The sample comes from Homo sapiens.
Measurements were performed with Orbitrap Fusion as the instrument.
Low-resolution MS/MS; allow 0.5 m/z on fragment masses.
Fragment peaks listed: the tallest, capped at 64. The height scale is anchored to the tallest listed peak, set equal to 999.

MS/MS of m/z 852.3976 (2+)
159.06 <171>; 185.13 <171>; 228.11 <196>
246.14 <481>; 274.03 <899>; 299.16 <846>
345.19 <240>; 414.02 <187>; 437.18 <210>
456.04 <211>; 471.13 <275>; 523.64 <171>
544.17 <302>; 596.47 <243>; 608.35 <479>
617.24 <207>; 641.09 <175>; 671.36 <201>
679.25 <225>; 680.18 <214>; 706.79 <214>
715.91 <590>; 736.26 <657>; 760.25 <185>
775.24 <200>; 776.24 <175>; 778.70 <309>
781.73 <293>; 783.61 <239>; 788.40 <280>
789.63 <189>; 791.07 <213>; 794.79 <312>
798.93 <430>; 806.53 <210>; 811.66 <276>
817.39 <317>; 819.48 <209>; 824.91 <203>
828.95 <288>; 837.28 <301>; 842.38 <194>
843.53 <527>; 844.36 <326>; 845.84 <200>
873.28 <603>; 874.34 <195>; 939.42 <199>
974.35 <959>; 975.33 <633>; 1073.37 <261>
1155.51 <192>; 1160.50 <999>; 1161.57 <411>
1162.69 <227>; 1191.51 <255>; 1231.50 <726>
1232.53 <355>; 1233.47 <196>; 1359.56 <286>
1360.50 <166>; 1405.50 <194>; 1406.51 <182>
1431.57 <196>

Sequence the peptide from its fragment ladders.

The uncharged mass of the precursor at m/z 852.3976 (2+) is 1702.781 Da.

y ions in order from the C-terminus, measured from water plus a proton (19.018):
y? 185.13: +166.11 = unidentified residues
y? 299.16: +114.03 = possibly N, or G + G
y? 414.02: +114.86 = D
y? 471.13: +57.11 = G
y? 608.35: +137.22 = H
y? 679.25: +70.90 = A
y? 736.26: +57.01 = G
y? 873.28: +137.02 = H
y? 974.35: +101.07 = T
y? 1073.37: +99.02 = V
y? 1160.50: +87.13 = S
y? 1231.50: +71.00 = A
y? 1359.56: +128.06 = K/Q
The last y ion falls 344.23 short of MH+, which corresponds to unidentified residues

Reading from the N-terminal end, the b series starts at a proton (1.007):
b2 274.03: +273.02 = possibly C(+57.02) + L/I, or S + W (order not shown)
b3 345.19: +71.16 = A
b5 544.17: +198.98 = possibly A + K/Q (order not shown)
b? 1405.50: +861.33 = unidentified residues
Going from the last b ion to the whole peptide (MH+ minus water): 280.28 = unidentified residues

These steps get as far as {273.02}A(K/Q)ASVTHGAHGD{114.03}{166.11}, leaving the gaps open.

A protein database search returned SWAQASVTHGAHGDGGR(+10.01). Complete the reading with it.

273.02: SW, 273.111 by calculation
114.03: GG, 114.043 by calculation
166.11: R(+10.01), 166.109 by calculation
Peptide mass: 1702.780 Da (calculated).

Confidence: 99%
Matched peaks: W immonium = 159.06, y1 = 185.13, a2 = 246.14, b2 = 274.03, y3 = 299.16, b3 = 345.19, y4 = 414.02, y9++ = 437.18, b4-NH3 = 456.04, y5 = 471.13, b5 = 544.17, y6 = 608.35, b12++ = 617.24, y14-H2O++ = 671.36, y7 = 679.25, y15-H2O++ = 706.79, y15++ = 715.91, y8 = 736.26, b16++ = 760.25, precursor-H2O++ = 843.53, y9 = 873.28, y9 M+1 = 874.34, y10 = 974.35, y10 M+1 = 975.33, y11 = 1073.37, y12 = 1160.50, y12 M+1 = 1161.57, y13 = 1231.50, y13 M+1 = 1232.53, y14 = 1359.56, y14 M+1 = 1360.50, b14 = 1405.50, b14 M+1 = 1406.51